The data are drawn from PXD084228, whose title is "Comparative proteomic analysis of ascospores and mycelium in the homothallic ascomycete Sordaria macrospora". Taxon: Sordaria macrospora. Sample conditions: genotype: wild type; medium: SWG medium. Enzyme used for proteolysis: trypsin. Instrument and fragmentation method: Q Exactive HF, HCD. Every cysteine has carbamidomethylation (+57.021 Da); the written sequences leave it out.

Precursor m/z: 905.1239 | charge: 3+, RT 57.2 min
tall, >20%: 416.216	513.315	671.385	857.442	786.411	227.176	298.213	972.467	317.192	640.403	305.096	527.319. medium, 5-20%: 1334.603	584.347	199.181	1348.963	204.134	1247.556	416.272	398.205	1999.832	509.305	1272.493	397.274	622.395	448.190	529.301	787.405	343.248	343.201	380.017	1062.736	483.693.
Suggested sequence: LLALTGAISAGPGADASM[+15.9949]QDADSAPVAAR [good]
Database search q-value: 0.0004; Protein's organism: Sordaria macrospora; Precursor neutral mass: 2712.350 Da
Ions assigned: a2 (199.181), b2 (227.176), b3 (298.213), y3 (317.192), y5 (513.315), y6 (584.347), b7-H2O (622.395), b7 (640.403), y7 (671.385), y8 (786.411), y9 (857.442), y10 (972.467), y12 (1247.556), y13 (1334.603)